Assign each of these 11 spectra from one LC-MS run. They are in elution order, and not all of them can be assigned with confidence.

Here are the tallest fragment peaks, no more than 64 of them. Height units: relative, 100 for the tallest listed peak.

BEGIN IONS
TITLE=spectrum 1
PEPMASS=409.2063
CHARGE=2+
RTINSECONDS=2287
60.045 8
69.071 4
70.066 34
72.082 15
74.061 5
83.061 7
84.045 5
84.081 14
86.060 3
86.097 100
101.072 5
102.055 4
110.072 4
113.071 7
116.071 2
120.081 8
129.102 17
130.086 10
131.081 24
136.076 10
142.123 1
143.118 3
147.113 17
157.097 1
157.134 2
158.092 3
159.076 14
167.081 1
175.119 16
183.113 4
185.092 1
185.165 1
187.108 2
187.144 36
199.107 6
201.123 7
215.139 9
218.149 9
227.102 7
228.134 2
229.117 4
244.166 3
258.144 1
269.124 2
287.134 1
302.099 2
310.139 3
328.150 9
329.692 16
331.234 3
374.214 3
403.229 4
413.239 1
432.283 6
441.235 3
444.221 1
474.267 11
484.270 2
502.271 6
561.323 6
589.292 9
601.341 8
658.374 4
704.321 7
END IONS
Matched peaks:
* 175.119 = y1 +R
* 403.229 = y3 +VE
* 474.267 = y4 +A
* 589.292 = y5 +D
* 704.321 = y6 +D
* 229.117 = b2 +ID
* 158.092 = y1-NH3
* 287.134 = y2-NH3
* 201.123 = a2
* 302.099 = DDA internal
* 72.082 = imm. V
* 84.045 = imm. E-H2O
* 86.097 = imm. L/I
* 102.055 = imm. E
Peptide call: IDDAVER 0.98
Modified residues: none; Chemical formula: C33H56N10O14; Precursor mass error: +0.4 ppm; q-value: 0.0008; Measured neutral mass: 816.398 Da

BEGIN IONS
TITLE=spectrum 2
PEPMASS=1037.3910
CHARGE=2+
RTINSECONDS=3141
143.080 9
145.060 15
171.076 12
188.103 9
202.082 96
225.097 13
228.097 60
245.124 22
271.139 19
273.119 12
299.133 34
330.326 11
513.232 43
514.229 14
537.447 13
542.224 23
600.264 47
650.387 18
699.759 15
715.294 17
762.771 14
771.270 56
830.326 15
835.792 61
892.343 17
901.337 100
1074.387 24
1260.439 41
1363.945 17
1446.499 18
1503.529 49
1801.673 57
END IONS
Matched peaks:
* 513.232 = y4
* 600.264 = y5 +S
* 715.294 = y6 +D
* 1074.387 = y9 +DDE
* 1801.673 = y18
* 901.337 = y18++
* 145.060 = b2 +SG
* 202.082 = b3 +G
* 273.119 = b4 +A
* 892.343 = y18-H2O++
* 245.124 = a4
* 225.097 = SH internal
Peptide call: SGGAPGGGASGEDDDEDSHDEL 0.90
Modified residues: none; Chemical formula: C79H116N24O42; Precursor mass error: -0.2 ppm; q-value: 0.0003; Measured neutral mass: 2072.767 Da

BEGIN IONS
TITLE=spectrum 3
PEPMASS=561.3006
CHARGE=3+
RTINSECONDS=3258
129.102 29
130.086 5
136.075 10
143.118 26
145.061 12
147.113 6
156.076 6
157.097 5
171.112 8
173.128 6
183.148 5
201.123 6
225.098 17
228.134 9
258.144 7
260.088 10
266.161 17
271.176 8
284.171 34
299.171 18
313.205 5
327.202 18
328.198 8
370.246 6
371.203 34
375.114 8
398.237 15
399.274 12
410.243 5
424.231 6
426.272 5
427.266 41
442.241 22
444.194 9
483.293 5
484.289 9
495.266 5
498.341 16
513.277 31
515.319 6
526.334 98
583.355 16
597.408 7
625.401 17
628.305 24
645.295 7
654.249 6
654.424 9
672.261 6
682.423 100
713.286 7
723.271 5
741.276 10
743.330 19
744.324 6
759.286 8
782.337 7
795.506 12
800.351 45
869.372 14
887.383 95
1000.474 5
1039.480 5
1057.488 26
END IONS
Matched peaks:
* 147.113 = y1 +K
* 284.171 = y2 +H
* 371.203 = y3 +S
* 442.241 = y4 +A
* 513.277 = y5 +A
* 628.305 = y6 +D
* 743.330 = y7 +D
* 800.351 = y8 +G
* 887.383 = y9 +S
* 444.194 = y9++
* 1000.474 = y10 +I
* 1057.488 = y11 +G
* 328.198 = b4
* 427.266 = b5 +V
* 526.334 = b6 +V
* 625.401 = b7 +V
* 313.205 = b7++
* 682.423 = b8 +G
* 795.506 = b9 +I
* 129.102 = y1-H2O
* 130.086 = y1-NH3
* 266.161 = y2-H2O
* 424.231 = y4-H2O
* 495.266 = y5-H2O
* 782.337 = y8-H2O
* 869.372 = y9-H2O
* 1039.480 = y11-H2O
* 410.243 = b5-NH3
* 399.274 = a5
* 498.341 = a6
* 597.408 = a7
* 654.424 = a8
* 143.118 = AV-CO internal
* 145.061 = SG internal
* 157.097 = VG internal
* 171.112 = AV internal
* 173.128 = IS-CO internal
* 201.123 = IS internal
* 225.098 = SH internal
* 228.134 = GAV internal
* 258.144 = GIS internal
* 260.088 = SGD internal
* 299.171 = AGAV internal
* 327.202 = GAVV internal
* 375.114 = SGDD internal
Peptide call: KAGAVVVGISGDDAASHK 0.99
Modified residues: none; Chemical formula: C71H120N22O25; Precursor mass error: +0.3 ppm; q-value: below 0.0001; Measured neutral mass: 1680.880 Da

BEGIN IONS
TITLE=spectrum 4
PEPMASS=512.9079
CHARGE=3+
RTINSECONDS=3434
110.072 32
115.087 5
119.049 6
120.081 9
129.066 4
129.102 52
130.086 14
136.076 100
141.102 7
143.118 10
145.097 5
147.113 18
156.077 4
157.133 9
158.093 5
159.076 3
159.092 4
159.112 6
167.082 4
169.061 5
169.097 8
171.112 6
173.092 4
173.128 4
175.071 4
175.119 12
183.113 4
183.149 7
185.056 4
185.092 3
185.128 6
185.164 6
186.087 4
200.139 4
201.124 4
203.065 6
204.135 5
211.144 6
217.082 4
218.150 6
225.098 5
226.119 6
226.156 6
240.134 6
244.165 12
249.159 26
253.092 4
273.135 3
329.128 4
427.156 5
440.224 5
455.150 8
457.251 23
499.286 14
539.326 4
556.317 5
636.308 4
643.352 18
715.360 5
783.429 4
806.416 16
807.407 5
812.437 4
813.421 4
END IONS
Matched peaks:
* 175.119 = y1 +R
* 457.251 = y4 +PQG
* 556.317 = y5 +V
* 643.352 = y6 +S
* 806.416 = y7 +Y
* 158.093 = y1-NH3
* 440.224 = y4-NH3
* 249.159 = a2
* 175.071 = DS-CO internal
* 185.056 = DS-H2O internal
* 186.087 = QG internal
* 203.065 = DS internal
* 225.098 = DH-CO internal
* 226.119 = PQ internal
* 253.092 = DH internal
* 455.150 = DSDH internal
* 110.072 = imm. H
* 136.076 = imm. Y
Peptide call: YIDSDHYSVPQGR 0.90
Modified residues: none; Chemical formula: C67H97N19O23; Precursor mass error: +0.9 ppm; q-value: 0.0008; Measured neutral mass: 1535.702 Da

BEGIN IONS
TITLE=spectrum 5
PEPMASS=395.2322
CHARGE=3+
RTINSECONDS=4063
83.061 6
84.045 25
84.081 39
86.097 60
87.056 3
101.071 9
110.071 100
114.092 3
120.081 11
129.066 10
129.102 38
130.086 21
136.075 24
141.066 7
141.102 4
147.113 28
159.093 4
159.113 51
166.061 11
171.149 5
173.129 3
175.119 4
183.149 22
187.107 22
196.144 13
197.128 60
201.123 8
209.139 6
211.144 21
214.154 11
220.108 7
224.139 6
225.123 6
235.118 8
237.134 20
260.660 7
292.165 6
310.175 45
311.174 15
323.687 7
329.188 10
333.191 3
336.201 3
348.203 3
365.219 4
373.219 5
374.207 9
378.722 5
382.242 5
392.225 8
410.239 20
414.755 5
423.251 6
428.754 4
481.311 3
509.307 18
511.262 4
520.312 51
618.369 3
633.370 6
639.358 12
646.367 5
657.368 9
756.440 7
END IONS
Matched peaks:
* 147.113 = y1 +K
* 310.175 = y2 +Y
* 520.312 = y4 +PI
* 260.660 = y4++
* 657.368 = y5 +H
* 756.440 = y6 +V
* 378.722 = y6++
* 129.102 = y1-H2O
* 130.086 = y1-NH3
* 292.165 = y2-H2O
* 224.139 = b2-H2O
* 225.123 = b2-NH3
* 311.174 = b3-H2O
* 410.239 = b4-H2O
* 509.307 = b5-H2O
* 646.367 = b6-H2O
* 323.687 = b6-H2O++
* 428.754 = b8-H2O++
* 101.071 = a1
* 214.154 = a2
* 159.113 = SV-CO internal
* 173.129 = LS-CO internal
* 183.149 = PI-CO internal
* 187.107 = SV internal
* 201.123 = LS internal
* 209.139 = VH-CO internal
* 211.144 = PI internal
* 235.118 = HP internal
* 237.134 = VH internal
* 336.201 = VVH internal
* 348.203 = HPI internal
* 374.207 = PIY internal
* 511.262 = HPIY internal
* 84.045 = imm. Q-NH3
* 84.081 = imm. K-NH3
* 86.097 = imm. L/I
* 110.071 = imm. H
* 136.075 = imm. Y
Peptide call: QLSVVHPIYK 0.99
Modified residues: none; Chemical formula: C56H90N14O14; Precursor mass error: -1.1 ppm; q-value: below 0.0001; Measured neutral mass: 1182.675 Da

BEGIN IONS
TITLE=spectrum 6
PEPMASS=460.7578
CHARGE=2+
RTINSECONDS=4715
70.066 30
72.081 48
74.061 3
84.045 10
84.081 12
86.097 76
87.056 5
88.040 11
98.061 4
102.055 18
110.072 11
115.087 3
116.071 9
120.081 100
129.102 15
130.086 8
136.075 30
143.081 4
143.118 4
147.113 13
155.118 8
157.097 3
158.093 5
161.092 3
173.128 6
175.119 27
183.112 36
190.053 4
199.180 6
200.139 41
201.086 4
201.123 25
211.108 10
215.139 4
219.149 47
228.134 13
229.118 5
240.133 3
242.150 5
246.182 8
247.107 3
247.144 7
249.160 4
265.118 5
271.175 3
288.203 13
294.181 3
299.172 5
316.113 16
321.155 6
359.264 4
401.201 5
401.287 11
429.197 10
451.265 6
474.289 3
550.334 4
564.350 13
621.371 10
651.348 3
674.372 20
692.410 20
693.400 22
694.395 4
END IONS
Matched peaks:
* 147.113 = y1 +K
* 246.182 = y2 +V
* 359.264 = y3 +L
* 474.289 = y4 +D
* 674.372 = y6 +AE
* 247.144 = b2 +FV
* 129.102 = y1-H2O
* 130.086 = y1-NH3
* 219.149 = a2
* 316.113 = AED internal
* 429.197 = AEDL internal
* 72.081 = imm. V
* 84.045 = imm. E-H2O
* 84.081 = imm. K-NH3
* 86.097 = imm. L/I
* 88.040 = imm. D
* 102.055 = imm. E
* 120.081 = imm. F
Peptide call: FVAEDLVK 0.99
Modified residues: none; Chemical formula: C43H69N9O13; Precursor mass error: -0.5 ppm; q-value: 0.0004; Measured neutral mass: 919.501 Da

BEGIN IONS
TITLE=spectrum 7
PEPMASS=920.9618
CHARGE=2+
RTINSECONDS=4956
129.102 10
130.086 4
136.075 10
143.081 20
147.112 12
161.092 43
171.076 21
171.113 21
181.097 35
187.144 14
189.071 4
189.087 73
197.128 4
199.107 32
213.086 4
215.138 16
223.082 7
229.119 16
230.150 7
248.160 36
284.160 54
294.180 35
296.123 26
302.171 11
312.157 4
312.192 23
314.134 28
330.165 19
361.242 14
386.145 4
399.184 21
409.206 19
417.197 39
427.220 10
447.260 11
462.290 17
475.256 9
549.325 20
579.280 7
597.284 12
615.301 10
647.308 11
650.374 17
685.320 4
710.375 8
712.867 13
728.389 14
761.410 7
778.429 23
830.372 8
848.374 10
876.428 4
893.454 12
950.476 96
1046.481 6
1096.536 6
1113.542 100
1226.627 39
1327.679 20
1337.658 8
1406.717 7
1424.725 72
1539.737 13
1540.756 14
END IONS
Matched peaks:
* 147.112 = y1 +K
* 248.160 = y2 +T
* 361.242 = y3 +I
* 462.290 = y4 +T
* 549.325 = y5 +S
* 650.374 = y6 +T
* 778.429 = y7 +Q
* 893.454 = y8 +D
* 950.476 = y9 +G
* 1113.542 = y10 +Y
* 1226.627 = y11 +L
* 1327.679 = y12 +T
* 1424.725 = y13 +P
* 712.867 = y13++
* 1539.737 = y14 +D
* 189.087 = b2 +ST
* 302.171 = b3 +L
* 417.197 = b4 +D
* 615.301 = b6 +PT
* 728.389 = b7 +L
* 129.102 = y1-H2O
* 130.086 = y1-NH3
* 230.150 = y2-H2O
* 761.410 = y7-NH3
* 876.428 = y8-NH3
* 1406.717 = y13-H2O
* 171.076 = b2-H2O
* 284.160 = b3-H2O
* 399.184 = b4-H2O
* 597.284 = b6-H2O
* 710.375 = b7-H2O
* 161.092 = a2
* 171.113 = PT-CO internal
* 181.097 = PT-H2O internal
* 187.144 = TL-CO internal
* 197.128 = TL-H2O internal
* 199.107 = PT internal
* 213.086 = DP internal
* 215.138 = TL internal
* 229.119 = LD internal
* 294.180 = PTL-H2O internal
* 296.123 = DPT-H2O internal
* 312.157 = TLD-H2O internal
* 312.192 = PTL internal
* 314.134 = DPT internal
* 330.165 = TLD internal
* 427.220 = TLDP internal
* 475.256 = PTLY internal
* 136.075 = imm. Y
Peptide call: STLDPTLYGDQTSTITK 0.99
Modified residues: none; Chemical formula: C79H129N19O31; Precursor mass error: -0.6 ppm; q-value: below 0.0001; Measured neutral mass: 1839.909 Da

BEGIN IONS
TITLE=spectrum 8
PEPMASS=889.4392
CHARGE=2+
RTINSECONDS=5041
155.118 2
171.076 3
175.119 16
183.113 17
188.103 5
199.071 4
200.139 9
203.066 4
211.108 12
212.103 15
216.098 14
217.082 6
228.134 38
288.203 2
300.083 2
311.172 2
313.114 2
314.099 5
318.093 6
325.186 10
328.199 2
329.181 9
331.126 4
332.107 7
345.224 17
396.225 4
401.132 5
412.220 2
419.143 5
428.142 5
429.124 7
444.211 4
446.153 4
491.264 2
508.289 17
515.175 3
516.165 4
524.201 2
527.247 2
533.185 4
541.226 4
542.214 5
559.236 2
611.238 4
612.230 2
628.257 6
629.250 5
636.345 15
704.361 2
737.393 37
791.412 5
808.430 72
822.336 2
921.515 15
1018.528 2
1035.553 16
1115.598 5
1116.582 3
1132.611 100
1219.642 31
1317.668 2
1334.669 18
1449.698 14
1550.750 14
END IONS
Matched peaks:
* 175.119 = y1 +R
* 288.203 = y2 +I
* 345.224 = y3 +G
* 508.289 = y4 +Y
* 636.345 = y5 +Q
* 737.393 = y6 +T
* 808.430 = y7 +A
* 921.515 = y8 +I
* 1035.553 = y9 +N
* 1132.611 = y10 +P
* 1219.642 = y11 +S
* 1334.669 = y12 +D
* 1449.698 = y13 +D
* 1550.750 = y14 +T
* 228.134 = b2 +LN
* 329.181 = b3 +T
* 444.211 = b4 +D
* 559.236 = b5 +D
* 328.199 = y3-NH3
* 491.264 = y4-NH3
* 1018.528 = y9-NH3
* 211.108 = b2-NH3
* 311.172 = b3-H2O
* 541.226 = b5-H2O
* 542.214 = b5-NH3
* 628.257 = b6-H2O
* 200.139 = a2
* 188.103 = NT-CO internal
* 199.071 = TD-H2O internal
* 203.066 = DS internal
* 212.103 = PN internal
* 216.098 = NT internal
* 217.082 = TD internal
* 300.083 = DDS-H2O internal
* 313.114 = NTD-H2O internal
* 314.099 = TDD-H2O internal
* 318.093 = DDS internal
* 325.186 = PNI internal
* 331.126 = NTD internal
* 332.107 = TDD internal
* 396.225 = PNIA internal
* 412.220 = SPNI internal
* 419.143 = TDDS internal
* 446.153 = NTDD internal
Peptide call: LNTDDSPNIATQYGIR 0.99
Modified residues: none; Chemical formula: C75H120N22O28; Precursor mass error: -0.2 ppm; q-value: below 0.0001; Measured neutral mass: 1776.864 Da

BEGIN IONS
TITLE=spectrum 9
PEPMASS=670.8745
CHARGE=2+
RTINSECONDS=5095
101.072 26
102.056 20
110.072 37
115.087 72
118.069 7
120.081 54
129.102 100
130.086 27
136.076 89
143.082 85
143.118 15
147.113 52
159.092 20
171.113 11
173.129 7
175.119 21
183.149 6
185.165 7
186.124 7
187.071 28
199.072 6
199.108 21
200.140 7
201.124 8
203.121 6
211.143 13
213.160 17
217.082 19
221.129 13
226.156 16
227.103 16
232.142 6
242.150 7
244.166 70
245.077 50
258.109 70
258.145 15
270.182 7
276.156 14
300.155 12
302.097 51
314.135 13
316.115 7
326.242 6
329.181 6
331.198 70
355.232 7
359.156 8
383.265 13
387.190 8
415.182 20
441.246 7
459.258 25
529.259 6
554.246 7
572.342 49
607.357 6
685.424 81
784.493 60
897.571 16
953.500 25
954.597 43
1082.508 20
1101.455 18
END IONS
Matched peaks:
* 147.113 = y1 +K
* 244.166 = y2 +P
* 331.198 = y3 +S
* 459.258 = y4 +Q
* 572.342 = y5 +I
* 685.424 = y6 +I
* 784.493 = y7 +V
* 897.571 = y8 +L
* 954.597 = y9 +G
* 143.082 = b2 +AA
* 258.109 = b3 +D
* 129.102 = y1-H2O
* 130.086 = y1-NH3
* 226.156 = y2-H2O
* 441.246 = y4-H2O
* 115.087 = a2
* 143.118 = GL-CO internal
* 171.113 = GL internal
* 185.165 = LV-CO internal
* 187.071 = AD internal
* 213.160 = LV internal
* 217.082 = DE-CO internal
* 242.150 = IQ internal
* 245.077 = DE internal
* 270.182 = GLV internal
* 300.155 = EGL internal
* 302.097 = DEG internal
* 316.115 = ADE internal
* 326.242 = LVI internal
* 329.181 = IQS internal
* 355.232 = IIQ internal
* 383.265 = GLVI internal
* 415.182 = DEGL internal
* 101.072 = imm. Q
* 102.056 = imm. E
Peptide call: AADEGLVIIQSPK 0.99
Modified residues: none; Chemical formula: C59H101N15O20; Precursor mass error: -0.2 ppm; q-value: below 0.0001; Measured neutral mass: 1339.734 Da

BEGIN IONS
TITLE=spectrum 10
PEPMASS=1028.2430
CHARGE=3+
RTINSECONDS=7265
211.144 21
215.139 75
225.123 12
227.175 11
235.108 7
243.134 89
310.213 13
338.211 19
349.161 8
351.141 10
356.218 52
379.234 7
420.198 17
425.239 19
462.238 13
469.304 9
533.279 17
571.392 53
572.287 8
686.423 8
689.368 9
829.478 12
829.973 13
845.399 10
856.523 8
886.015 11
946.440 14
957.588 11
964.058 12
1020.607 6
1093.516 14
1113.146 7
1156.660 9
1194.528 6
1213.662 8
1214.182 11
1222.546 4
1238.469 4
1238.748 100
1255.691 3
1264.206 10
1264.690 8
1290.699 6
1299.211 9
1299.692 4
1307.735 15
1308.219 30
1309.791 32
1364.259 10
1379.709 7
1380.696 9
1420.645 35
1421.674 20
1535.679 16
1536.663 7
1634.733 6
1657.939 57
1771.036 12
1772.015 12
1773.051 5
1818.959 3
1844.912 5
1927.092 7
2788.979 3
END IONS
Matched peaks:
* 571.392 = y5
* 686.423 = y6 +D
* 856.523 = y8 +AV
* 957.588 = y9 +T
* 1238.748 = y12 +PIA
* 1309.791 = y13 +A
* 1657.939 = y16 +PNH
* 829.478 = y16++
* 1771.036 = y17 +L
* 886.015 = y17++
* 1927.092 = y19 +GV
* 964.058 = y19++
* 1020.607 = y20++ +I
* 1113.146 = y22++ +GQ
* 1156.660 = y23++ +S
* 1264.206 = y25++ +TN
* 1307.735 = y26++ +S
* 1364.259 = y27++ +L
* 243.134 = b2 +EI
* 356.218 = b3 +I
* 469.304 = b4 +L
* 1213.662 = b12
* 1255.691 = y25-NH3++
* 1299.211 = y26-NH3++
* 225.123 = b2-H2O
* 338.211 = b3-H2O
* 215.139 = a2
* 211.144 = LP internal
* 227.175 = II internal
* 310.213 = VLP internal
* 349.161 = PNH internal
* 420.198 = PNHA internal
* 829.973 = y16++ iso1
Peptide call: EIILSTNSGQIGVLPNHAPIATAVDIGILR 0.99
Modified residues: none; Chemical formula: C137H232N38O42; Precursor mass error: -3.7 ppm; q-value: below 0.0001; Measured neutral mass: 3081.707 Da
Likely also present: QPIGTAAQSQDDGKDYQEPAPAPLVDPTEFTSWSFYR/4 at m/z 1028.98, with y4 572.287, y6 845.399, y7 946.440, y8 1093.516, y12 1535.679

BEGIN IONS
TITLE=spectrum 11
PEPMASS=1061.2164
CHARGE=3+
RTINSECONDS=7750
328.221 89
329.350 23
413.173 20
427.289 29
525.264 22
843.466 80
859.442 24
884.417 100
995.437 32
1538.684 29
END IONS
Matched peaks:
* 525.264 = y4
* 884.417 = y7 +PDF
* 328.221 = b3 +TLL
* 427.289 = b4 +V
* 995.437 = y8-NH3
Peptide call: TLLVLSGVTTLAM[Oxidation]LQSPNNSIQPDFYTNK 0.60
Measured neutral mass: 3180.627 Da

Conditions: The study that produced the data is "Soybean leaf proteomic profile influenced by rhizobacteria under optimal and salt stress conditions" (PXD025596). The sample derives from Glycine max. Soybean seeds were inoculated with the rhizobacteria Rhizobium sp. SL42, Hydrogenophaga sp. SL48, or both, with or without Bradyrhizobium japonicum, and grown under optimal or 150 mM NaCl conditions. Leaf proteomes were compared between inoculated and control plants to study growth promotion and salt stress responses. Sample conditions: material: leaf; setting: growth chamber, vermiculite; time: 28 days after planting. The proteins were cleaved with trypsin. The instrument was Q Exactive HF.